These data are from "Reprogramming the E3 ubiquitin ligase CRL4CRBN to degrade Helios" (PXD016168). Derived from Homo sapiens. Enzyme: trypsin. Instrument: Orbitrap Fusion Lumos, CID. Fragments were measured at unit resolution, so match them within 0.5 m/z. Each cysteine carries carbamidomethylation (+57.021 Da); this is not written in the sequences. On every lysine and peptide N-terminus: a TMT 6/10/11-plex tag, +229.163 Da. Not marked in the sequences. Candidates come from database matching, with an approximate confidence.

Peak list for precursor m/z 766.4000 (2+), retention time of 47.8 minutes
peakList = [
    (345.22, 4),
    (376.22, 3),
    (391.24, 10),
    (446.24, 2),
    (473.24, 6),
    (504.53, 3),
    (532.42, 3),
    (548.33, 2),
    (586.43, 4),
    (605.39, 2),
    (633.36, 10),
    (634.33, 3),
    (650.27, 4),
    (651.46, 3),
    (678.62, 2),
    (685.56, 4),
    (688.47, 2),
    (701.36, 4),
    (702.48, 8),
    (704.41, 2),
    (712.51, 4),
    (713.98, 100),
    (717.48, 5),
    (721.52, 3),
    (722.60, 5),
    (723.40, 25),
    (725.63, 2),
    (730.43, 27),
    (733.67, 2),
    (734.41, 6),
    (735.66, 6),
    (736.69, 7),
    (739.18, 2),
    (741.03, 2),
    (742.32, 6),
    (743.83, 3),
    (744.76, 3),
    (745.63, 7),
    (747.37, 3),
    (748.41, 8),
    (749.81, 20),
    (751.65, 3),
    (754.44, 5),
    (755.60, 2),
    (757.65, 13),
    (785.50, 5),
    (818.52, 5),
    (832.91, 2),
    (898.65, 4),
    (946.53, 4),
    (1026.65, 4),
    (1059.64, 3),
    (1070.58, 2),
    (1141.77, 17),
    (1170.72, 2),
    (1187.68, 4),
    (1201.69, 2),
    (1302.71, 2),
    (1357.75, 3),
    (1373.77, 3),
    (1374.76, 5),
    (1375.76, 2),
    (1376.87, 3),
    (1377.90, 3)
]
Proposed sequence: DQLQALQDSER [99%]
PTMs: only the fixed ones; Theoretical neutral mass: 1530.7841 Da; Precursor error: +0.9 ppm; Matched intensity: 27%; Cleavages seen: 9 of 10; Taxon: Homo sapiens; Precursor neutral mass: 1530.785 Da; Stretches of unproven order: S9-E10
Fragment ions:
391.24,y3
747.37,y6
818.52,y7
946.53,y8
1059.64,y9
1187.68,y10
345.22,b1
473.24,b2
586.43,b3
785.50,b5
898.65,b6
1026.65,b7
1141.77,b8
1357.75,b10
730.43,y6-NH3
757.65,precursor-H2O^2+